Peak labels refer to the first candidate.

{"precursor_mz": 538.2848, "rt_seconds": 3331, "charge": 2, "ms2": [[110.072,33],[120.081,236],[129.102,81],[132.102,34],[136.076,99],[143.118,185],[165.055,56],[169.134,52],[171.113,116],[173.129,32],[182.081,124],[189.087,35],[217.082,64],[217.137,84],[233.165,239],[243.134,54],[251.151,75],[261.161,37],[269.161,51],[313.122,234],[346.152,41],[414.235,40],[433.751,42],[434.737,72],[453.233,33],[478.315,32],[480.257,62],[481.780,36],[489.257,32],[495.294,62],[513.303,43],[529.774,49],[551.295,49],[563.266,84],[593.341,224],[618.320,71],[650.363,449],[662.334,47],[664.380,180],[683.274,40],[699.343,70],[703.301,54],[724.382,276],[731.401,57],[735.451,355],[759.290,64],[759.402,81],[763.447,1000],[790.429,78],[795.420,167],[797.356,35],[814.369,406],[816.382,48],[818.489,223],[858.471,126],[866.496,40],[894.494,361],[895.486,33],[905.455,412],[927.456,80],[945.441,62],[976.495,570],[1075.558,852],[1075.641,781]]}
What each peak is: 182.081 y1 +Y, 313.122 y2 +M, 563.266 y4 +HL, 662.334 y5 +V, 790.429 y6 +K, 905.455 y7 +D, 453.233 y7++, 976.495 y8 +A, 171.113 b2 +VA, 414.235 b4 +DK, 513.303 b5 +V, 650.363 b6 +H, 763.447 b7 +L, 894.494 b8 +M, 495.294 b5-H2O, 143.118 a2, 735.451 a7, 866.496 a8, 529.774 parent-NH3++, 1075.558 parent, 251.151 int HL, 478.315 int KVHL, 480.257 int DKVH, 110.072 imm H, 136.076 imm Y
Proposed peptide: VADKVHLMY
Chance of being right: 0.99
Competing matches: none found
Modified residues: none; Monoisotopic mass: 1074.5532 Da; Precursor mass error: +1.7 ppm; Matched intensity: 55%; Cleavages seen: 8 of 8; Neutral mass: 1074.555 Da; Residues the ladder does not order: none

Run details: Species sampled: Homo sapiens. The sample: material: primary tumor tissue (colon); clinical group: colorectal adenocarcinoma; extract: HLA class I peptides (W6/32 immunoprecipitation). Enzyme field: none; sample not digested. The measurements were made on Orbitrap Ascend.